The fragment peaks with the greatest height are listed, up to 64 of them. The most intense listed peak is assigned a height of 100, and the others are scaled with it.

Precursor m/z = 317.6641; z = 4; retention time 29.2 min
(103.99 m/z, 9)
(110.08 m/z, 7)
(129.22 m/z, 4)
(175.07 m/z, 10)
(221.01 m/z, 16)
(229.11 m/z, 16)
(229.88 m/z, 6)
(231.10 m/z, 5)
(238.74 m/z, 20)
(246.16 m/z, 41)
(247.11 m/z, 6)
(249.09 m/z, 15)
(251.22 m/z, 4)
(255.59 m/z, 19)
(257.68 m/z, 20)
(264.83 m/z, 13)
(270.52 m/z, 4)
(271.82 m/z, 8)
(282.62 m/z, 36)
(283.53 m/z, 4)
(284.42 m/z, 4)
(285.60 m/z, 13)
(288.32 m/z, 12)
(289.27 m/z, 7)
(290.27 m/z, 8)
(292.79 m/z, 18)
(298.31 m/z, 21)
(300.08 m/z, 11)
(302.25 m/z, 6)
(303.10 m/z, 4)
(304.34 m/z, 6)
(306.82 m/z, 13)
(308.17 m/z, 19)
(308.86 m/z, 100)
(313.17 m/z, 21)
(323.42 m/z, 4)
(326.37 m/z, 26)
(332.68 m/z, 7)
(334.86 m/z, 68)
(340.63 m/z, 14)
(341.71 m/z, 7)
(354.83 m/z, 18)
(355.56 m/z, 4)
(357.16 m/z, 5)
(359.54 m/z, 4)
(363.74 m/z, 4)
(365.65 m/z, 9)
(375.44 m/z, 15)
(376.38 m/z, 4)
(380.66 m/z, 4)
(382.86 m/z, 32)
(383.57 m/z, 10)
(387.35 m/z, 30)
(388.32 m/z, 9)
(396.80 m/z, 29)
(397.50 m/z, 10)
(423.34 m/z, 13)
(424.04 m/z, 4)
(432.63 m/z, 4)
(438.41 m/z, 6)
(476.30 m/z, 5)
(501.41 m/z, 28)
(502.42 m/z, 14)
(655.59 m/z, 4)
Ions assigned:
110.08 → Imm-H
175.07 → y1
221.01 → a2
229.11 → y2-17
238.74 → y4(2+)
246.16 → y2
249.09 → b2
271.82 → b5(2+)
313.17 → precursor-18(4+)
357.16 → y3-18
363.74 → y6(2+)
396.80 → b7(2+)
476.30 → y4
Assignment: (pyro)-QHGVHIHTEAR
Conf.: confident, 99%
Mods: cyclisation to pyroglutamate on the N-terminus
Molecular formula: C54H82N20O16
Error: +4.4 ppm
Backbone bonds with an ion: 5 of 10
Observed mass: 1266.627 Da

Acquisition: Source organism: Acidithiobacillus caldus. The sample: strain: DSM 8584; genome: GCF_000175575.2; setting: axenic continuous culture, 38 °C; medium: Mackintosh basal salt medium with 5 mM potassium tetrathionate, pH 2.0. The enzyme used for digestion was trypsin. Instrument used: LTQ Orbitrap Elite. Fragmentation used: CID. Low-resolution MS/MS; allow 0.5 m/z on fragment masses.